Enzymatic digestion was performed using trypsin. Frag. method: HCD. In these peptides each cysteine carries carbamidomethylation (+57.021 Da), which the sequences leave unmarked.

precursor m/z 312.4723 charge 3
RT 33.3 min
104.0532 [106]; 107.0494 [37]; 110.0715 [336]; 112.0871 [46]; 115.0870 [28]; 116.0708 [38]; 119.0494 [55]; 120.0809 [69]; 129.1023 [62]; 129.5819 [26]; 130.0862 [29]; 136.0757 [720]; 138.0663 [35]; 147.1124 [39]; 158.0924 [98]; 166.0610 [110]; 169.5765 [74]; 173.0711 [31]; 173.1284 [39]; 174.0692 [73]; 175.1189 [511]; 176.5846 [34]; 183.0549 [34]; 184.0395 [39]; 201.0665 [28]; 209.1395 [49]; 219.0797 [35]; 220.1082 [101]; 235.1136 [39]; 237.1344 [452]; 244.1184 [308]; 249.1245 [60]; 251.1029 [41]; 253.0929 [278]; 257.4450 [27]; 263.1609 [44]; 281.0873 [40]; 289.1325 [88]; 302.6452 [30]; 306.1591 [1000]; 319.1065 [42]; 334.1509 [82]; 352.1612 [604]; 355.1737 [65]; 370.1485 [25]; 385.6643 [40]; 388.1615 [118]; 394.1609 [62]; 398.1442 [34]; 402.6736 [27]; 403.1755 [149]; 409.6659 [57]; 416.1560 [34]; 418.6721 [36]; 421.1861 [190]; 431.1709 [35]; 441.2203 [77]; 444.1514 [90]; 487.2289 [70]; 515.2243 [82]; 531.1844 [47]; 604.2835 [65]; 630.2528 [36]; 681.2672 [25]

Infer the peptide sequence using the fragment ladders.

Since the precursor at m/z 312.4723 has charge 3+, its neutral mass is 934.395 Da.

y-ion series, C-terminus onward, starting at 19.018 (water plus a proton):
y1 175.1189: +156.1011 = R
y2 306.1591: +131.0402 = M
y3 421.1861: +115.0270 = D
Last y -> MH+ (whole peptide): 514.22 = a gap, not read here

b ladder, starting at 1.007 for a proton, read from the N-terminus:
b2 237.1344: +236.1271 = tentatively H + V, order unknown
b3 352.1612: +115.0268 = D
b4 515.2243: +163.0631 = Y
b5 630.2528: +115.0285 = D
Spacing between the final b ion and MH+ minus water: 287.14 = tentatively M + R, or T + W, order unknown

Partial sequence: [236.1271 Da]DYDMR.

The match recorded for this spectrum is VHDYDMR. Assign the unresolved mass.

236.1271 = VH (calculated 236.127)
Calculated mass 934.397 Da; observed 934.395 Da.

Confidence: confident, 99%
Peak assignments: 175.1189 [y1] | 306.1591 [y2] | 421.1861 [y3] | 418.6721 [y6++] | 237.1344 [b2] | 352.1612 [b3] | 176.5846 [b3++] | 515.2243 [b4] | 630.2528 [b5] | 158.0924 [y1-NH3] | 289.1325 [y2-NH3] | 403.1755 [y3-H2O] | 681.2672 [y5-H2O] | 409.6659 [y6-H2O++] | 334.1509 [b3-H2O] | 209.1395 [a2] | 487.2289 [a4] | 253.0929 [int HD] | 416.1560 [int HDY] | 531.1844 [int HDYD] | 104.0532 [immonium M] | 110.0715 [immonium H] | 112.0871 [immonium R-NH3] | 136.0757 [immonium Y]